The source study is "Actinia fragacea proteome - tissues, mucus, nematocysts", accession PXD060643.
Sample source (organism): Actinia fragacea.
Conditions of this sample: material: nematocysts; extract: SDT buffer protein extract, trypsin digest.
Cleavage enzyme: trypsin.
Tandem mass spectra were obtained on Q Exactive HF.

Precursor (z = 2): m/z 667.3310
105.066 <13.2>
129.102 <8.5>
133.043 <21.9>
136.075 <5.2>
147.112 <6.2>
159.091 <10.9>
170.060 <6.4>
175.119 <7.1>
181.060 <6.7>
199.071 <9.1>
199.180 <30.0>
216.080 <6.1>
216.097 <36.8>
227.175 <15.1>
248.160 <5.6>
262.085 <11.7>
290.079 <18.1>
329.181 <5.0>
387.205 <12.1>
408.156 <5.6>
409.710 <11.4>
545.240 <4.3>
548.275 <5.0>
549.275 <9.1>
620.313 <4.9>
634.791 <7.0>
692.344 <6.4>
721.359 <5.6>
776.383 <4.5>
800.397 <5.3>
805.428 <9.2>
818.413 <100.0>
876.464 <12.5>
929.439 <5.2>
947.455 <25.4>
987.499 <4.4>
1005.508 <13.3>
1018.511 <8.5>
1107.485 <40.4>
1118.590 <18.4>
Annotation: 175.119 (y1 +R) | 549.275 (y4 +TWS) | 620.313 (y5 +A) | 721.359 (y6 +T) | 818.413 (y7 +P) | 409.710 (y7^2) | 947.455 (y8 +E) | 1107.485 (y9 +C[Carbamidomethyl]) | 227.175 (b2 +LL) | 387.205 (b3 +C[Carbamidomethyl]) | 800.397 (y7-18) | 929.439 (y8-18) | 545.240 (y9-18^2) | 199.180 (a2) | 262.085 (int(C[Carbamidomethyl]E-28)) | 290.079 (int(C[Carbamidomethyl]E)) | 133.043 (C(cam) immonium) | 159.091 (W immonium)
Candidate peptides:
1. LLC[Carbamidomethyl]EPTATWSR: 0.99
Elemental formula: C58H92N16O18S; Monoisotopic mass: 1332.6496 Da; Share of listed intensity explained: 62%; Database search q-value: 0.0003; Precursor neutral mass: 1332.647 Da; Order taken from the database: T8-S10